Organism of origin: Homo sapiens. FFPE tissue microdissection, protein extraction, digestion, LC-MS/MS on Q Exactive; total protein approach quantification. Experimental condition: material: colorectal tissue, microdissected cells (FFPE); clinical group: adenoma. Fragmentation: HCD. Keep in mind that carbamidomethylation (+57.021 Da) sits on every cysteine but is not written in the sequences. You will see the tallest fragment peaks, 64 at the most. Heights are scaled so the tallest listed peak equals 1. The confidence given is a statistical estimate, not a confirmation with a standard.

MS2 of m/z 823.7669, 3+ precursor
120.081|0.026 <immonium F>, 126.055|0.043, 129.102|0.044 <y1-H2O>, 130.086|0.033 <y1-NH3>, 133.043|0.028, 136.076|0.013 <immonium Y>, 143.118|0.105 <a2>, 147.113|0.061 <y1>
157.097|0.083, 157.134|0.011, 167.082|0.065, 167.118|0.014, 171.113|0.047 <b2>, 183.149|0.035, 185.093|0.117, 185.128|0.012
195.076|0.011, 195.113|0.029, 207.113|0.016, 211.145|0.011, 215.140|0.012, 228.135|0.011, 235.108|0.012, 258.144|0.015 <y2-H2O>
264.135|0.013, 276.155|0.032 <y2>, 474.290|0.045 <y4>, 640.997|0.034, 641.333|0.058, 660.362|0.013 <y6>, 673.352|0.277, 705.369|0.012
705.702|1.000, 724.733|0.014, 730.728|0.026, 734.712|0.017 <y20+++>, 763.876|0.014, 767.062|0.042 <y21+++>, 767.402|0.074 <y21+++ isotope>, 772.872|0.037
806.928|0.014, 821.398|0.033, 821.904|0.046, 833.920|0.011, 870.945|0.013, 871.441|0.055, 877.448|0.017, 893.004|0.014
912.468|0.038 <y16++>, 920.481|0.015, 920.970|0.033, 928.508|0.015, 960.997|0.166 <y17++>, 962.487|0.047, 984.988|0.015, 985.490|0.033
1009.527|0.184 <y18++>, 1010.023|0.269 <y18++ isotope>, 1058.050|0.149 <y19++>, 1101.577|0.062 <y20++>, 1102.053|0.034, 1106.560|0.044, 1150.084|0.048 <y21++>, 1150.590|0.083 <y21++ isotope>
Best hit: AVPSPPPASPRSQYNFIADVVEK, 90%
Modifications: none
Elemental formula: C112H173N29O34
Calculated mass: 2468.2700 Da
Order not shown by the fragments: A1-V2, A8-I17, A18-D19